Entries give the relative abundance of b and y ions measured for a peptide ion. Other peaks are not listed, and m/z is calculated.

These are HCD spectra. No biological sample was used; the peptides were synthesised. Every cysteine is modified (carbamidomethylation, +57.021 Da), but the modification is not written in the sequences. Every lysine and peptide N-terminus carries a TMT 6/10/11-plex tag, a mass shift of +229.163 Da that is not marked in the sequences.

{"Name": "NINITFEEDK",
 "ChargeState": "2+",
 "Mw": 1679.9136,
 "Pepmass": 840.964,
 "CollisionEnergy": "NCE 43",
 "msms": {"344.213": [100, "b1"], "376.276": [62, "y1"], "457.297": [32, "b2"], "491.303": [15, "y2"], "571.340": [67, "b3"], "620.345": [11, "y3"], "684.424": [16, "b4"], "749.388": [7, "y4"], "785.472": [10, "b5"], "896.456": [7, "y5"], "932.540": [3, "b6"], "997.504": [9, "y6"], "1061.583": [3, "b7"], "1110.588": [3, "y7"], "1224.631": [2, "y8"], "1305.652": [2, "b9"], "1337.715": [2, "y9"]}}

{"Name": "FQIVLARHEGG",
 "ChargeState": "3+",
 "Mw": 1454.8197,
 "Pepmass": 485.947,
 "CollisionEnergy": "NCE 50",
 "msms": {"133.061": [5, "y2"], "399.162": [14, "y4"], "505.297": [100, "b2"], "555.263": [3, "y5"], "618.381": [17, "b3"], "626.300": [10, "y6"], "717.450": [4, "b4"], "739.385": [10, "y7"], "838.453": [4, "y8"]}}

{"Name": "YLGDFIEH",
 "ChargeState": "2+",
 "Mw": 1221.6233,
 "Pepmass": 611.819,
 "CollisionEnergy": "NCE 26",
 "msms": {"156.077": [99, "y1"], "285.119": [32, "y2"], "393.234": [5, "b1"], "398.203": [5, "y3"], "506.318": [5, "b2"], "545.272": [11, "y4"], "563.339": [2, "b3"], "678.366": [46, "b4"], "825.434": [59, "b5"], "830.404": [2, "y7"], "938.518": [60, "b6"], "1067.561": [100, "b7"]}}

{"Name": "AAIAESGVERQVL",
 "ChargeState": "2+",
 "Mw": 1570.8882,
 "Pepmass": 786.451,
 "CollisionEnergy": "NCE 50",
 "msms": {"132.102": [6, "y1"], "231.170": [15, "y2"], "301.207": [100, "b1"], "372.244": [93, "b2"], "485.328": [43, "b3"], "515.330": [5, "y4"], "556.366": [26, "b4"], "685.408": [13, "b5"], "772.440": [7, "b6"], "800.462": [1, "y7"], "829.462": [10, "b7"], "887.495": [2, "y8"], "928.530": [1, "b8"], "1087.574": [1, "y10"]}}